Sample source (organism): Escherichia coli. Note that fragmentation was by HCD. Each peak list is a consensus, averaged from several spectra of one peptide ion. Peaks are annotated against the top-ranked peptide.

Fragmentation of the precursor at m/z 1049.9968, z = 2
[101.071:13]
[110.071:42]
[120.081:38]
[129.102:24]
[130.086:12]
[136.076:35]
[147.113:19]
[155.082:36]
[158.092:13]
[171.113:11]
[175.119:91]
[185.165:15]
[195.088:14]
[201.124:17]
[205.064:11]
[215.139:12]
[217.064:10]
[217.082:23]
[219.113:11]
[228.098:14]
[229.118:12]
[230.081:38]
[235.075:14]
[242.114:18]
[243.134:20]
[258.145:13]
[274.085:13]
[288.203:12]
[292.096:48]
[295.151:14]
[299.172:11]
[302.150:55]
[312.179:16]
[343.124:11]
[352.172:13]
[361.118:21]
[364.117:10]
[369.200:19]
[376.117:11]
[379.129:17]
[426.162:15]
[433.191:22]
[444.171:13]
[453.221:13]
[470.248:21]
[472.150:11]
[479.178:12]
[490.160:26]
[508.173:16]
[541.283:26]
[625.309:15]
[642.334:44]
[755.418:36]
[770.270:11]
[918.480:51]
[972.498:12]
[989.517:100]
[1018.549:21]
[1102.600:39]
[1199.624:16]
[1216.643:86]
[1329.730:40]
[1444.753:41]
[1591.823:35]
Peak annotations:
- immonium H, 110.071
- immonium F, 120.081
- immonium Y, 136.076
- y1-NH3, 158.092
- y1, 175.119
- internal-GH, 195.088
- internal-DI-CO, 201.124
- internal-GM(ox), 205.064
- internal-LT, 215.139
- internal-M(ox)S-H2O, 217.064
- internal-SE, 217.082
- b3-CH4SO, 228.098
- internal-DI, 229.118
- internal-M(ox)S, 235.075
- b3-H2O, 274.085
- b3, 292.096
- y2-NH3, 295.151
- internal-NIA, 299.172
- y2, 312.179
- y3-NH3, 352.172
- b4-H2O, 361.118
- internal-M(ox)SE, 364.117
- y3, 369.200
- b4, 379.129
- b5-CH4SO, 444.171
- y4-NH3, 453.221
- y4, 470.248
- internal-SEFD, 479.178
- b5-H2O, 490.160
- b5, 508.173
- y5, 541.283
- y6-NH3, 625.309
- y6, 642.334
- y7, 755.418
- b7, 770.270
- y8, 918.480
- y9-NH3, 972.498
- y9, 989.517
- y10, 1102.600
- y11-NH3, 1199.624
- y11, 1216.643
- y12, 1329.730
- y13, 1444.753
- y14, 1591.823
Top hit: SGM(ox)SEFDINIAYLTATGHR
Est. probability: 99%
Other possibilities: n/a
Modifications: oxidation on M3
Monoisotopic mass: 2097.9790 Da
Cleavages seen: 16 of 18
Stretches of unproven order: S1-M3